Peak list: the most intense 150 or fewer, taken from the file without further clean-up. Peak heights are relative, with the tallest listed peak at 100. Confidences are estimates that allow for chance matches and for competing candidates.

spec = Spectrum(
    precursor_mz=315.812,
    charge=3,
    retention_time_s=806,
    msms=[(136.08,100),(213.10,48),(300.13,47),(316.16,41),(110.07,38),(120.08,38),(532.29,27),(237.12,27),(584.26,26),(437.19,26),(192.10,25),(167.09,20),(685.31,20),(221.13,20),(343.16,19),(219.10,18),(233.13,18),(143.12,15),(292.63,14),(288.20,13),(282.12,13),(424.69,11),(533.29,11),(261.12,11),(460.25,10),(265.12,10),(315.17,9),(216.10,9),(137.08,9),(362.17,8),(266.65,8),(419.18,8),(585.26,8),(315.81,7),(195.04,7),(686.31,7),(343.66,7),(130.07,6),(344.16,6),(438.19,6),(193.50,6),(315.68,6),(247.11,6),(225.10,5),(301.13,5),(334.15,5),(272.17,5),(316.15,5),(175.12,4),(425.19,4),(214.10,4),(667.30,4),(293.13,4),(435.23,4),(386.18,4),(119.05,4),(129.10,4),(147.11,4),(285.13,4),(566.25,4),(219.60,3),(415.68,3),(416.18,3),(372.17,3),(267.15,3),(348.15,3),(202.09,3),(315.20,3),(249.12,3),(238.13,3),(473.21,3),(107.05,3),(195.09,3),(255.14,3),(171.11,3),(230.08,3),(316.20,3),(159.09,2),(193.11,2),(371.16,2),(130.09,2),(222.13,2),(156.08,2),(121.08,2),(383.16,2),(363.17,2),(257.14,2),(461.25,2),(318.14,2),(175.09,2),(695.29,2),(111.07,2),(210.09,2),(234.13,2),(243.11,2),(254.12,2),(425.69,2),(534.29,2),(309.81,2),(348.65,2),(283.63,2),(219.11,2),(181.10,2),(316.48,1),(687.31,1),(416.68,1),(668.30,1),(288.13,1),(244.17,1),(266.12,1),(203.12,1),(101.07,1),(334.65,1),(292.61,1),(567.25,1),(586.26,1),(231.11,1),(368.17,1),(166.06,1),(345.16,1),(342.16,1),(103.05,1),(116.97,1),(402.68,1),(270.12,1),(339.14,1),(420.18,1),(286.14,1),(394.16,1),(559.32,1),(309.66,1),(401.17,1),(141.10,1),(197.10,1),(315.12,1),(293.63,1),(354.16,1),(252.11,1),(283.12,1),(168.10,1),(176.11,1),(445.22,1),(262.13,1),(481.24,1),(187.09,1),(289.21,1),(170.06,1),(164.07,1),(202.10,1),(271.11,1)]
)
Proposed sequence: PYTFHSHG
Confidence: 0.99
Mods: none | Formula: C44H56N12O12 | Share of listed intensity explained: 67% | Source protein: Ceruloplasmin (CP, P00450) | Protein positions: 116-123 | Taxon: Homo sapiens | Precursor neutral mass: 944.414 Da | Order not fixed by the main ion series: H7-G8
Peak identities: 213.10: y(2) | 300.13: y(3) | 437.19: y(4) | 219.10: y(4) 2+ | 584.26: y(5) | 292.63: y(5) 2+ | 685.31: y(6) | 343.16: y(6) 2+ | 424.69: y(7) 2+ | 261.12: b(2) | 362.17: b(3) | 195.09: y(2)-H2O | 282.12: y(3)-H2O | 419.18: y(4)-H2O | 210.09: y(4)-H2O 2+ | 566.25: y(5)-H2O | 283.63: y(5)-H2O 2+ | 667.30: y(6)-H2O | 334.15: y(6)-H2O 2+ | 415.68: y(7)-H2O 2+ | 243.11: b(2)-H2O | 233.13: a(2) | 309.81: parent-H2O 3+ | 315.81: parent 3+ | 473.21: parent 2+ | 197.10: int. HS-CO | 221.13: int. TF-CO | 225.10: int. HS | 231.11: int. TF-H2O | 237.12: int. YT-CO | 247.11: int. YT-H2O | 249.12: int. TF | 257.14: int. FH-CO | 265.12: int. YT | 285.13: int. FH | 354.16: int. FHS-H2O | 368.17: int. TFH-H2O | 372.17: int. FHS | 386.18: int. TFH | 110.07: H immonium | 120.08: F immonium | 136.08: Y immonium | 111.07: H immonium M+1 | 121.08: F immonium M+1 | 137.08: Y immonium M+1 | 214.10: y(2) M+1 | 219.60: y(4) 2+ M+1 | 222.13: int. TF-CO M+1 | 234.13: a(2) M+1 | 238.13: int. YT-CO M+1 | 262.13: b(2) M+1 | 266.12: int. YT M+1 | 283.12: y(3)-H2O M+1 | 286.14: int. FH M+1 | 293.13: y(5) 2+ M+1 | 293.63: y(5) 2+ M+2 | 301.13: y(3) M+1 | 316.15: parent 3+ M+1 | 316.48: parent 3+ M+2 | 334.65: y(6)-H2O 2+ M+1 | 343.66: y(6) 2+ M+1 | 363.17: b(3) M+1 | 420.18: y(4)-H2O M+1 | 425.19: y(7) 2+ M+1 | 425.69: y(7) 2+ M+2 | 438.19: y(4) M+1 | 567.25: y(5)-H2O M+1 | 585.26: y(5) M+1 | 586.26: y(5) M+2 | 668.30: y(6)-H2O M+1 | 686.31: y(6) M+1 | 687.31: y(6) M+2

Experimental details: The sample derives from Homo sapiens. Fragmentation was done with HCD.